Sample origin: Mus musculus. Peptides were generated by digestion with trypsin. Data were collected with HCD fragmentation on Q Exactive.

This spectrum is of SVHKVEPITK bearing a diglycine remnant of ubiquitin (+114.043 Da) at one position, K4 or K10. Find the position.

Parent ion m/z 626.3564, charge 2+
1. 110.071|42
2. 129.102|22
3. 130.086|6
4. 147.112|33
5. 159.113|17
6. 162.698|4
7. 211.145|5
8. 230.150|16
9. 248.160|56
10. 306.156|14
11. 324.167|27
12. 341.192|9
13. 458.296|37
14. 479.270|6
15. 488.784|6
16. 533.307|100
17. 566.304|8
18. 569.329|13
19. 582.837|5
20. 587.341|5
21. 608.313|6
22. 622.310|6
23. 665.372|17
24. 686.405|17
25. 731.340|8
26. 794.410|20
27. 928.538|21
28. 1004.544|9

The site that agrees with y1 at 147.112, y2 at 248.160 and y4 at 458.296 is K4 and not K10. The peptide is SVHK(gg)VEPITK, with the modification on K4.

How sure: very strong, 99%
Peak labels:
  110.071 immonium H
  129.102 y1-H2O
  130.086 y1-NH3
  147.112 y1
  159.113 a2
  211.145 internal PI
  230.150 y2-H2O
  248.160 y2
  306.156 b3-H2O
  324.167 b3
  458.296 y4
  479.270 internal VHK(gg)
  533.307 y8²⁺
  566.304 b4
  569.329 y5-H2O
  582.837 y9²⁺
  587.341 y5
  608.313 internal HK(gg)VE
  665.372 b5
  686.405 y6
  794.410 b6
  928.538 y7
  1004.544 b8